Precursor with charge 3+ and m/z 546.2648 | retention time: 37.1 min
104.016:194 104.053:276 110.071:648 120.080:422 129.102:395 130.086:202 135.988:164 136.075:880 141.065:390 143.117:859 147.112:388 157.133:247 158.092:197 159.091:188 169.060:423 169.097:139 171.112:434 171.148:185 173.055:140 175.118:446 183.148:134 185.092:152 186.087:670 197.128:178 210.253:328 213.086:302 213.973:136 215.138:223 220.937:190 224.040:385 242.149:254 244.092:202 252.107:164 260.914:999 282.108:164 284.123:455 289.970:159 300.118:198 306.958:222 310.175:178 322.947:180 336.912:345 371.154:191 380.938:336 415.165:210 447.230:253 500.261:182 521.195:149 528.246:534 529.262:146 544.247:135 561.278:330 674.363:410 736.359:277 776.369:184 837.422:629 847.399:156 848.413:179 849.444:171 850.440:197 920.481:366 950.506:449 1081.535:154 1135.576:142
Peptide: ANSPDAMLYLNHYK
Reliability: very high
Mods: none | Elemental formula: C73H109N19O22S | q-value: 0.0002 | Neutral mass: 1635.773 Da
Labelled peaks: 104.053 [M immonium] | 110.071 [H immonium] | 129.102 [y1-H2O] | 130.086 [y1-NH3] | 136.075 [Y immonium] | 147.112 [y1] | 158.092 [a2] | 169.060 [b2-NH3] | 186.087 [b2] | 282.108 [int. SPD-H2O] | 284.123 [int. PDA] | 300.118 [int. SPD] | 310.175 [y2] | 371.154 [int. SPDA] | 415.165 [int. PDAM] | 447.230 [y3] | 528.246 [int. PDAML] | 544.247 [y4-NH3] | 561.278 [y4] | 674.363 [y5] | 837.422 [y6] | 950.506 [y7]

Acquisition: Proteolysis: trypsin. Acquired on Q Exactive HF.